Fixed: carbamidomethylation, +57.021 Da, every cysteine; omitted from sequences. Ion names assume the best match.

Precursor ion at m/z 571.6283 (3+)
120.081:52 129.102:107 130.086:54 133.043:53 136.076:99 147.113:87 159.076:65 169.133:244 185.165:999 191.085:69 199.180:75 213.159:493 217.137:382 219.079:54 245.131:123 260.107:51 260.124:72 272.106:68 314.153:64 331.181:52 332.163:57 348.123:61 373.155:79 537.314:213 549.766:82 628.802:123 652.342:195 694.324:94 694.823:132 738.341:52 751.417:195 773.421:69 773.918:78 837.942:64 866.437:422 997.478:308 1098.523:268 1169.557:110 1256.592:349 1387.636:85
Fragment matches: imm(F) (120.081), y1-H2O (129.102), y1-NH3 (130.086), y1 (147.113), internal SA (159.076), a2 (185.165), internal MS-CO (191.085), b2 (213.159), internal IM-CO (217.137), internal MS (219.079), internal IM (245.131), internal SAT (260.124), internal IMS-H2O (314.153), internal IMS (332.163), internal TMD (348.123), y4 (537.314), y9^2 (549.766), y11^2 (628.802), y5 (652.342), y12^2 (694.324), y12^2 isotope (694.823), y6 (751.417), y7 (866.437), y8 (997.478), y9 (1098.523), y10 (1169.557), y11 (1256.592), y12 (1387.636)
Interpretation: VIIMSATMDVDSFRK - very strong, 99%
Modified residues: none
Chemical formula: C74H125N19O23S2
Calculated mass: 1711.8637 Da
Intensity explained: 84%
Source protein: RNA helicase (LOC113501367, A0A7E5WDN9)
Residues: 231-245
Taxon: Trichoplusia ni
Neutral mass: 1711.863 Da
Stretches of unproven order: V1-I2, S12-R14

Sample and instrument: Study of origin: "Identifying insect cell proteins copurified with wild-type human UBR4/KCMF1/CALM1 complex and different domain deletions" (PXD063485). Source species: Trichoplusia ni. Experimental condition: strain: High Five cells; material: purified recombinant human UBR4/KCMF1/CALM1 complex with copurified insect proteins; extract: HisTrap affinity and size-exclusion purification. Protein cleavage by trypsin. Mass spectrometer Orbitrap Exploris 480, fragmentation HCD.